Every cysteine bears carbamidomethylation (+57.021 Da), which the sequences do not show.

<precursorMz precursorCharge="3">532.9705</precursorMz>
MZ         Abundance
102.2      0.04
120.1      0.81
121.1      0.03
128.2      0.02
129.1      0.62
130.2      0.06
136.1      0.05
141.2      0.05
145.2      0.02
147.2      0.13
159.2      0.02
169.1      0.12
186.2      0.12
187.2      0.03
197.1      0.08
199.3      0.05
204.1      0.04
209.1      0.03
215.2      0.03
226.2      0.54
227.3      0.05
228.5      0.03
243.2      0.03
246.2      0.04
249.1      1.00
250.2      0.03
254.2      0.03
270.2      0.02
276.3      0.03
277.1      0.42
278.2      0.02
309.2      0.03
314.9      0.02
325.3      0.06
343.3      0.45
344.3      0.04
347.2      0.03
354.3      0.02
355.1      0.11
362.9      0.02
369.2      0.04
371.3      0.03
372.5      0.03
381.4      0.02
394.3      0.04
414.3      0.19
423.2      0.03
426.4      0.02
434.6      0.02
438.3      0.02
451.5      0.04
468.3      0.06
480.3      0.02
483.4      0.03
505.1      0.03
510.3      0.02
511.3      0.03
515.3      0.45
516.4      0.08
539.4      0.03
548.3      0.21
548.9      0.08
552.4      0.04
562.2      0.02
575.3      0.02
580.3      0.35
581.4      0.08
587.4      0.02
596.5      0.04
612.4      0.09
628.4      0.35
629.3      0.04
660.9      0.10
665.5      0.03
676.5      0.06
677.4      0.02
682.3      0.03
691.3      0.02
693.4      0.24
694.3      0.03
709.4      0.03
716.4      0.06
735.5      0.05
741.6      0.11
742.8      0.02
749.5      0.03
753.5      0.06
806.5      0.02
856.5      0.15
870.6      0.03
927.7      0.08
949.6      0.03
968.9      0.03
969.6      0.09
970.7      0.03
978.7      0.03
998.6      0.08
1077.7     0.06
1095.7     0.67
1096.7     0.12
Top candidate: FEPKPAGELLTAPVK [almost certain]
Modified residues: none | Formula: C75H121N17O21 | Monoisotopic mass: 1595.8923 Da | Precursor error: -1.6 ppm | Explained intensity: 64% | Backbone bonds with an ion: 13 of 14 | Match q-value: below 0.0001 | Observed mass: 1595.890 Da | Order not fixed by the main ion series: F1-E2
Peak assignments:
y1 147.2
y2 246.2
y3 343.3
y4 414.3
y5 515.3
y6 628.4
y7 741.6
y7++ 371.3
y8 870.6
y9 927.7
y10 998.6
y11 1095.7
y11++ 548.3
y12++ 612.4
y13++ 660.9
b2 277.1
b8 856.5
b9 969.6
y1-H2O 129.1
b7-H2O++ 355.1
a2 249.1
immonium F 120.1
y5 isotope 516.4
y6 isotope 629.3
y7 isotope 742.8
b9 isotope 970.7
y11 isotope 1096.7

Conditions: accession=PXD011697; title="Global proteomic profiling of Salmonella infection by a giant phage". Experimental condition: organism: Salmonella enterica serovar Typhimurium; material: cells; medium: M9CA medium with glucose. Peptides were generated by digestion with trypsin. Tandem mass spectra were obtained on Orbitrap Fusion Lumos. Fragment tolerance: 0.5 m/z.